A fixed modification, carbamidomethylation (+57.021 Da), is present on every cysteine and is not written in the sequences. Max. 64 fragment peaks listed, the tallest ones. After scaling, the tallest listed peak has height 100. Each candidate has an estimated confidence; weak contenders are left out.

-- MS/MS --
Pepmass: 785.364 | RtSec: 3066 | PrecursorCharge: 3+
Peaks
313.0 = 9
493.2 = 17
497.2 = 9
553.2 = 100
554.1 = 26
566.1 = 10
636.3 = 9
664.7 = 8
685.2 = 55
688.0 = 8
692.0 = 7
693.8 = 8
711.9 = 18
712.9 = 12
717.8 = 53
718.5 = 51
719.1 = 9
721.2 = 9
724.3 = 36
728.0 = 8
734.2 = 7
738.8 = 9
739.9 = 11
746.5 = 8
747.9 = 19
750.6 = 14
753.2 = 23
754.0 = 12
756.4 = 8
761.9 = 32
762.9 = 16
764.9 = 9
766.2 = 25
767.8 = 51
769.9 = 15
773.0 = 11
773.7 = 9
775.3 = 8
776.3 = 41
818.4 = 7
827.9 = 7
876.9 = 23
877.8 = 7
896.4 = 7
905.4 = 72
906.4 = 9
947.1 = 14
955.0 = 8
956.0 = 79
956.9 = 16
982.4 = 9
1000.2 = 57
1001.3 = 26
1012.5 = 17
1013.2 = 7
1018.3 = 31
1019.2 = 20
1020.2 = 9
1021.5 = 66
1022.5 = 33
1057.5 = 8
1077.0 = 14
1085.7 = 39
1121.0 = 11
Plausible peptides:
- LAQMTGTEYMQDPDEEALRR, probability 90%
PTMs: none; Calculated monoisotopic mass: 2353.0678 Da; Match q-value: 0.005; Order not fixed by the main ion series: M4-T5, T7-E8, Y9-D12, D14-R20
Matched peaks: 685.2 (b12 2+), 724.3 (y18 3+), 734.2 (b13 2+), 747.9 (y19 3+), 756.4 (y6-NH3), 761.9 (y12 2+), 876.9 (y14 2+), 896.4 (y15-H2O 2+), 905.4 (y15 2+), 947.1 (b17-H2O 2+ or y16-H2O 2+), 956.0 (y16 2+ or b17 2+), 1012.5 (b18 2+ or y17-H2O 2+), 1021.5 (y17 2+), 1085.7 (y18 2+), 1121.0 (y19 2+)

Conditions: For digestion, trypsin was used. Fragmentation | CID. Fragments were measured at unit resolution, so match them within 0.5 m/z.